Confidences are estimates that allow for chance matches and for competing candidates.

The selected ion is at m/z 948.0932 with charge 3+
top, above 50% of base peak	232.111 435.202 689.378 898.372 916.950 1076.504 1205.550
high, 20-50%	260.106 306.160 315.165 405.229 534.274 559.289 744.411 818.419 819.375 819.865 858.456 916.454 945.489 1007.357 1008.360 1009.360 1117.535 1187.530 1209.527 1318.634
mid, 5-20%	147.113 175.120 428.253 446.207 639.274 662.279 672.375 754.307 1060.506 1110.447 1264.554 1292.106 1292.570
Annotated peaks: 175.120: y1, 232.111: a2, 260.106: b2, 306.160: y2, 315.165: int(SNL), 405.229: y3, 662.279: b12++, 689.378: y6, 754.307: b14-NH3++, 818.419: y7, 819.375: b15++, 898.372: b8, 1076.504: y9, 1110.447: b10, 1187.530: y10-H2O, 1205.550: y10, 1209.527: b11, 1292.106: y23++, 1318.634: y11
Ranked matches:
* C(cam)VSEADHVPDVNSNLEEEEGNLVMR 99%
Modified residues: carbamidomethylation on C1
Monoisotopic mass: 2841.2545 Da
Share of listed intensity explained: 54%
Bonds covered: 13 of 24
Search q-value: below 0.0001
Measured neutral mass: 2841.258 Da
Order taken from the database: C1-V2, S3-V8, P9-D10, S13-N14, G20-L22

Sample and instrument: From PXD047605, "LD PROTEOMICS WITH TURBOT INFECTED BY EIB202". Organism of origin: Scophthalmus maximus. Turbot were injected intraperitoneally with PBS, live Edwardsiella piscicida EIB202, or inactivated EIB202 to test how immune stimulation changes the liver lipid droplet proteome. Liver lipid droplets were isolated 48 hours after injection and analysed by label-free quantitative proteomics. Recorded for this sample: material: liver lipid droplets; time: 48 hours post-injection; treatment: PBS injection (control). Digestion was done with trypsin. Instrument and fragmentation method: Q Exactive HF, HCD.